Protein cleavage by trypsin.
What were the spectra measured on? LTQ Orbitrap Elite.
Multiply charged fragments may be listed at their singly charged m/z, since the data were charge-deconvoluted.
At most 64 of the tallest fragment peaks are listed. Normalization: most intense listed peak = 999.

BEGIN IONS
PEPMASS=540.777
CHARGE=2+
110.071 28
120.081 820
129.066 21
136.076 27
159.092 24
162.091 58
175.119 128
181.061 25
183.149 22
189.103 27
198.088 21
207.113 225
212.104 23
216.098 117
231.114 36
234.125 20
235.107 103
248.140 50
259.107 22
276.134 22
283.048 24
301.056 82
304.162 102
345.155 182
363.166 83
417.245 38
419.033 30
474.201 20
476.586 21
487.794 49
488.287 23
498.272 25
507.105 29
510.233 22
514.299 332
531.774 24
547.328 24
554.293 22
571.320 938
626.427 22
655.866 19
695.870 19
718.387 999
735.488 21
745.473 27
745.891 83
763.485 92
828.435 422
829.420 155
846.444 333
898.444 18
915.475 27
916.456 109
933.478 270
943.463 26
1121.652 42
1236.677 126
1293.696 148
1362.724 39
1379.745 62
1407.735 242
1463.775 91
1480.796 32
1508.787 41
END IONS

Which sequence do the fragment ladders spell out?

The precursor is at m/z 540.777, its charge is 2+, and its neutral mass is 1079.539 Da.

y series, C-terminal end first, starting from the mass of water plus a proton (19.018):
y1 175.119: +156.101 = R
y2 304.162: +129.043 = E
y3 417.245: +113.083 = L/I
y4 514.299: +97.054 = P
y5 571.320: +57.021 = G
y6 718.387: +147.067 = F
y7 846.444: +128.057 = Q
y8 933.478: +87.034 = S
From the last y ion up to MH+: 147.07 = F

b ions: N-terminus first, starting mass one proton (1.007):
b2 235.107: +234.100 = a gap, perhaps A + Y, or F + S, or H + P
b3 363.166: +128.059 = Q
b4 510.233: +147.067 = F

The sequence assigned to this spectrum is FSQFGPIER, and its computed mass is 1079.540 Da. Telling L from I takes more than these masses.

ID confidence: confident
Assignments:
- 175.119: y1
- 304.162: y2
- 417.245: y3
- 514.299: y4
- 571.320: y5
- 718.387: y6
- 846.444: y7
- 933.478: y8
- 235.107: b2
- 363.166: b3
- 510.233: b4
- 554.293: y5-NH3
- 828.435: y7-H2O
- 829.420: y7-NH3
- 915.475: y8-H2O
- 916.456: y8-NH3
- 345.155: b3-H2O
- 207.113: a2
- 531.774: p-H2O^2+
- 198.088: int(SQ-H2O)
- 216.098: int(SQ)
- 248.140: int(QF-CO)
- 276.134: int(QF)
- 120.081: imm(F)